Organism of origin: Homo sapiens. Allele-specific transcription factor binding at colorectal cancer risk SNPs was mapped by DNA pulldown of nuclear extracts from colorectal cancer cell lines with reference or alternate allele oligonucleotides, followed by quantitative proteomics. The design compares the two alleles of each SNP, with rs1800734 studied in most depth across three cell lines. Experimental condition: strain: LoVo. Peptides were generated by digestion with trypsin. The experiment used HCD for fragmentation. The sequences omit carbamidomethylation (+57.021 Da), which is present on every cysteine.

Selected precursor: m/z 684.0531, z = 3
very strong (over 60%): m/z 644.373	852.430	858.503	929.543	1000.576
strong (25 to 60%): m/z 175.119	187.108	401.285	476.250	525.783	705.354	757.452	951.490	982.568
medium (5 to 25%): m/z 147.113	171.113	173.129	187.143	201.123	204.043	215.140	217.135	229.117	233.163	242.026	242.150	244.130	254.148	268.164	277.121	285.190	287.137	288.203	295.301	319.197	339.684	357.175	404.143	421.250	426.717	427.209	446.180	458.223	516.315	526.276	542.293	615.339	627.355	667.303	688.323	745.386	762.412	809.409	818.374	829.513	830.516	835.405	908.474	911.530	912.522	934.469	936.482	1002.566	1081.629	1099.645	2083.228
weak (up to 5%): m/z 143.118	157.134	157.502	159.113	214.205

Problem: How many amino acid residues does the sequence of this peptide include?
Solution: The peptide has 17 residues.

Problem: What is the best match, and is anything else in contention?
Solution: (carb)-LKQEYFVVAATLQDIIR
Certainty: 0.99

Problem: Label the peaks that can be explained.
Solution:
- y7, 858.503
- y8, 929.543
- y9, 1000.576
- y5, 644.373
- b6, 852.430
- y6, 757.452
- b7, 951.490
- b7^2+, 476.250
- b5, 705.354
- y1, 175.119
- y3, 401.285
- b8^2+, 525.783
- y9-H2O, 982.568
- y10, 1099.645
- y4, 516.315
- b2, 285.190
- b7-NH3, 934.469
- y5-NH3, 627.355
- int(DI-CO), 201.123
- b6^2+, 426.717
- y10-H2O, 1081.629
- int(LQ), 242.150
- b6-NH3, 835.405
- int(LQD), 357.175
- b5-NH3, 688.323
- int(VA), 171.113
- y2, 288.203
- y8-NH3, 912.522
- b2-NH3, 268.164
- b4, 542.293
- y8-H2O, 911.530
- int(TLQD), 458.223
- int(DI), 229.117
- int(TL-CO), 187.143
- int(AAT), 244.130
- int(TL), 215.140
- int(VA-CO), 143.118

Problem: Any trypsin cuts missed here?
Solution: 1 altogether: after K2.

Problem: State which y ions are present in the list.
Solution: y1, y2, y3, y4, y5, y6, y7, y8, y9 and y10.

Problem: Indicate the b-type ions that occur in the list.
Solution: b2, b4, b5, b6, b7 and b8.

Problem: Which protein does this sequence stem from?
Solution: Glycogen phosphorylase, brain form (PYGB, P11216), residues 294 to 310; it is shared, with other genes numbering 2.